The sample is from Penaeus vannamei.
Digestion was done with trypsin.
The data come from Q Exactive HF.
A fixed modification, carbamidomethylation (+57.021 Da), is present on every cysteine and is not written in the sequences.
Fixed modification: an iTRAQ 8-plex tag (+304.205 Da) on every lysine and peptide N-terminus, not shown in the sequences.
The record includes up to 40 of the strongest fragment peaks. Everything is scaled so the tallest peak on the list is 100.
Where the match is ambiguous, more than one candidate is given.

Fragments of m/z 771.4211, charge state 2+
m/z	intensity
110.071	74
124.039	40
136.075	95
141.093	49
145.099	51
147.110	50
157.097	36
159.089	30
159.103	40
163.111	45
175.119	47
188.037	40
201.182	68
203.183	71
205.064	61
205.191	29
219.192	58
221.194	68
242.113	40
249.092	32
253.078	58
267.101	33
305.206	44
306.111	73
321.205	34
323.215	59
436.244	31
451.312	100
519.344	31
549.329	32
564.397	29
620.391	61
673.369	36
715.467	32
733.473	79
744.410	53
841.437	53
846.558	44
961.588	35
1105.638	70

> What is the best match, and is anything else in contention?
TLTIIDSGIGM(ox)T
Confidence: 0.99

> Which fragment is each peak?
249.092 [y2-H2O+]; 267.101 [y2+]; 306.111 [y3-H2O+]; 519.344 [b2+]; 620.391 [b3+]; 715.467 [b4-H2O+]; 733.473 [b4+]; 846.558 [b5+]; 961.588 [b6+]; 1105.638 [b8+]